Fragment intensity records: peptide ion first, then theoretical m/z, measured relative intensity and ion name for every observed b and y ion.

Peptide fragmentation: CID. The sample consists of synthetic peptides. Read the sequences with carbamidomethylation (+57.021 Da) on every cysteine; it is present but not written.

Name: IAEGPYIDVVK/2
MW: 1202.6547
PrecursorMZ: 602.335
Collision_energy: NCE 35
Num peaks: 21
185.128 22 b2
246.181 5 y2
314.171 19 b3
345.250 6 y3
371.193 16 b4
417.242 12 y7 2+
445.753 4 y8 2+
460.277 55 y4
510.274 27 y9 2+
545.793 12 y10 2+
573.361 17 y5
631.309 3 b6
736.424 4 y6
744.393 10 b7
833.477 64 y7
859.420 5 b8
890.498 100 y8
958.488 5 b9
1019.541 97 y9
1057.556 9 b10
1090.578 20 y10

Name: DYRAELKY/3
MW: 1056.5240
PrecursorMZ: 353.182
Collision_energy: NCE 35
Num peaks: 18
182.081 5 y1
212.134 2 y3 2+
218.103 6 b3 2+
253.622 3 b4 2+
279.098 8 b2
310.176 7 y2
312.174 4 y5 2+
318.143 14 b5 2+
390.224 100 y6 2+
423.260 30 y3
435.199 5 b3
438.732 1 b7 2+
471.756 12 y7 2+
506.236 3 b4
552.303 4 y4
623.340 3 y5
635.278 1 b5
748.362 1 b6

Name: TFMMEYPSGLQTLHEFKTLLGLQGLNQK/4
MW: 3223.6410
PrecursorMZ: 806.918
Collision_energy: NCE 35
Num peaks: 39
249.123 5 b2
380.164 8 b3
389.214 4 y3
511.204 3 b4
559.320 7 y5
640.247 7 b5
687.378 4 y6
727.751 4 y19 3+
730.435 4 y13 2+
746.758 3 y20 3+
775.769 5 y21 3+
794.956 4 y14 2+
800.462 3 y7
846.764 1 b22 3+
857.484 20 y8
883.400 3 b15 2+
889.450 1 b23 3+
900.363 9 b7
905.489 47 y24 3+
908.457 4 b24 3+
920.028 3 y16 2+
946.152 3 b25 3+
949.169 100 y25 3+
956.934 1 b16 2+
970.568 13 y9
984.166 3 b26 3+
987.395 5 b8
992.849 99 y26 3+
1026.852 1 b27 3+
1034.581 5 y18 2+
1041.872 1 y27 3+
1083.652 3 y10
1091.123 1 y19 2+
1119.634 3 y20 2+
1163.150 3 y21 2+
1184.700 3 y11
1211.676 16 y22 2+
1293.208 3 y23 2+
1357.729 3 y24 2+

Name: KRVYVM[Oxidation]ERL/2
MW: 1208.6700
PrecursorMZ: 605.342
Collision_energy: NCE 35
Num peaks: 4
288.203 50 y2
539.795 100 b8 2+
541.295 50 y8 2+
925.481 50 y7

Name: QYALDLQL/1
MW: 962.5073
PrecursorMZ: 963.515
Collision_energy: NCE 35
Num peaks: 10
363.166 2 b3
373.245 1 y3
476.250 7 b4
488.271 2 y4
591.277 22 b5
601.356 11 y5
672.393 15 y6
704.361 54 b6
832.420 100 b7
835.456 3 y7

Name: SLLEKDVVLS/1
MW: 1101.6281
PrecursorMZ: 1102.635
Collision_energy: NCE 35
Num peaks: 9
443.250 3 b4
571.345 10 b5
660.393 3 y6
686.372 12 b6
785.440 32 b7
789.435 1 y7
884.509 63 b8
902.519 2 y8
997.593 100 b9

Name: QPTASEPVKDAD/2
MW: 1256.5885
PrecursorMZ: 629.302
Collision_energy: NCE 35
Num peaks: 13
320.109 11 y3
430.703 5 y8 2+
448.204 37 y4
469.751 11 b9 2+
516.746 11 y10 2+
527.264 11 b10 2+
562.783 47 b11 2+
565.272 16 y11 2+
614.278 16 b6
644.325 100 y6
773.368 26 y7
860.400 32 y8
931.437 11 y9

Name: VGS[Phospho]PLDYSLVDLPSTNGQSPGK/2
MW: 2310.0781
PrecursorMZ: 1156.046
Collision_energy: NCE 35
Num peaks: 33
388.219 4 y4
534.232 4 b5
543.283 1 y11 2+
573.299 8 y6
600.796 2 y12 2+
649.259 9 b6
650.331 1 y13 2+
687.342 2 y7
788.390 7 y8
812.323 4 b7
831.920 4 y16 2+
875.422 3 y9
899.355 1 b8
945.976 2 y18 2+
972.474 100 y10
994.502 16 y19 2+
1012.439 6 b9
1078.001 3 y20 2+
1085.559 38 y11
1106.512 72 y21 2+
1111.507 17 b10
1200.585 49 y12
1226.534 16 b11
1299.654 25 y13
1339.618 15 b12
1412.738 8 y14
1436.671 1 b13
1499.770 15 y15
1523.703 1 b14
1662.833 18 y16
1738.794 2 b16
1777.860 5 y17
1923.874 2 b18

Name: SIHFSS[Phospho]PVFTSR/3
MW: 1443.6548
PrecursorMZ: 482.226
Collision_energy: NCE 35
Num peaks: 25
169.595 2 b3 2+
175.119 2 y1
201.123 2 b2
243.129 28 b4 2+
255.637 32 y4 2+
262.151 9 y2
353.698 34 y6 2+
363.199 29 y3
370.144 5 b6 2+
418.671 58 b7 2+
437.197 2 y7 2+
468.205 72 b8 2+
510.267 100 y4
541.739 17 b9 2+
572.283 1 b5
592.263 11 b10 2+
609.336 7 y5
622.777 2 y10 2+
635.779 3 b11 2+
679.319 3 y11 2+
706.388 2 y6
739.281 14 b6
836.334 6 b7
873.387 6 y7
935.402 16 b8

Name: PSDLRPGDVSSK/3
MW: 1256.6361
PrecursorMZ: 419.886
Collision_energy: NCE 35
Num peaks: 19
147.113 5 y1
185.092 6 b2
234.145 6 y2
285.156 6 b5 2+
296.650 1 y6 2+
300.119 23 b3
321.177 3 y3
333.682 2 b6 2+
345.177 2 y7 2+
362.193 4 b7 2+
469.241 4 b9 2+
479.769 100 y9 2+
512.757 5 b10 2+
535.272 2 y5
537.283 40 y10 2+
556.273 6 b11 2+
569.304 2 b5
580.799 83 y11 2+
689.346 4 y7